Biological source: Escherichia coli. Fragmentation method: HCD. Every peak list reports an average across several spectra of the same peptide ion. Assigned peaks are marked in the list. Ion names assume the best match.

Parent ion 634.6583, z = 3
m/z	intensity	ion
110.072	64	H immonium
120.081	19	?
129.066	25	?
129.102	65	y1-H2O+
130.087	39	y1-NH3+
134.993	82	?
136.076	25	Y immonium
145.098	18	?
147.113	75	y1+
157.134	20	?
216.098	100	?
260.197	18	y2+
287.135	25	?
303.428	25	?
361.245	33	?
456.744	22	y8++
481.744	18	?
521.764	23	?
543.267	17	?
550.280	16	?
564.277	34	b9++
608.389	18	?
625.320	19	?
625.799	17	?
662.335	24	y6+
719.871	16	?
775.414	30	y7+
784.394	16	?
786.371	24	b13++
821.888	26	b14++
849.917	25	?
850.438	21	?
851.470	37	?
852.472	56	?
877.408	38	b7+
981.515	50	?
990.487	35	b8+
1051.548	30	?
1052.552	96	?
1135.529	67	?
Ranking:
- LEERGYEIHISDEALK: 90%
Molecular formula: C83H132N22O29
Share of listed intensity explained: 37%
Bond coverage: 7 of 15
Protein match: Chaperone protein ClpB (clpB, P63284)
Organism: Escherichia coli
Residues the ladder does not order: L1-E7, S11-E13